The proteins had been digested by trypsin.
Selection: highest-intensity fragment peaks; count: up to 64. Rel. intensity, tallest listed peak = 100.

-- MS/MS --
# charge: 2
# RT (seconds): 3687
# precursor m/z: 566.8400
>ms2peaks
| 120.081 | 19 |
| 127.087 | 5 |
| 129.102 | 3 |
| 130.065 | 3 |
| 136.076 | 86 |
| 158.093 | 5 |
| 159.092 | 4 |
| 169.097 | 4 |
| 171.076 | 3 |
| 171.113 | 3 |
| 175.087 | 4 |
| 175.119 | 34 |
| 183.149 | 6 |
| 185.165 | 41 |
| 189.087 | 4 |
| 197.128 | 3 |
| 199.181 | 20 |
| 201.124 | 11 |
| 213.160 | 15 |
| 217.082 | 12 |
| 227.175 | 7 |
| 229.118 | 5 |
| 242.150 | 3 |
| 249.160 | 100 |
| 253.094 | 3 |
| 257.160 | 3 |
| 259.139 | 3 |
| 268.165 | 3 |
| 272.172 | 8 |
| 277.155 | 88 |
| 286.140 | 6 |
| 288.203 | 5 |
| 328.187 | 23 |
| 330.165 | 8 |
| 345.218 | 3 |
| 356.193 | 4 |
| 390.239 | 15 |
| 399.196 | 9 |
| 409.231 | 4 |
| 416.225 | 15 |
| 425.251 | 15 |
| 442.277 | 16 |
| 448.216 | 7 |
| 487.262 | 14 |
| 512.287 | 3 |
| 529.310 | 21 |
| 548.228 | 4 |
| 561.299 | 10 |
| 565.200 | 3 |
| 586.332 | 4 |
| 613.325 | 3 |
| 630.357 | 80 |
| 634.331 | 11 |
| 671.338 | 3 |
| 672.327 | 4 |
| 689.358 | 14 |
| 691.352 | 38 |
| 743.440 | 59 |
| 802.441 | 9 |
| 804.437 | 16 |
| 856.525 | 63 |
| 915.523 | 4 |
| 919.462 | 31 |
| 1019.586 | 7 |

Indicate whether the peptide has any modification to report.
No, there is none to report.

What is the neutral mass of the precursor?
1131.665 Da, the result of (m/z minus 1.00728) times 2.

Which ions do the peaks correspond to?
175.119 is y1; 442.277 is y4; 529.310 is y5; 630.357 is y6; 743.440 is y7; 856.525 is y8; 1019.586 is y9; 277.155 is b2; 390.239 is b3; 158.093 is y1-NH3; 257.160 is y2-NH3; 425.251 is y4-NH3; 512.287 is y5-NH3; 613.325 is y6-NH3; 249.160 is a2; 169.097 is int. PA; 171.076 is int. TS-H2O; 171.113 is int. AV; 189.087 is int. TS; 199.181 is int. LI-CO; 227.175 is int. LI; 268.165 is int. PAV; 286.140 is int. TSP; 136.076 is imm Y

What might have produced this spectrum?
LYLITSPAVR
Probability correct: 99%
Probable co-eluting peptide: LVDLGFAPSGR [z=2] - 213.160 is b2; 328.187 is b3; 416.225 is y4; 487.262 is y5; 634.331 is y6; 691.352 is y7; 804.437 is y8; 919.462 is y9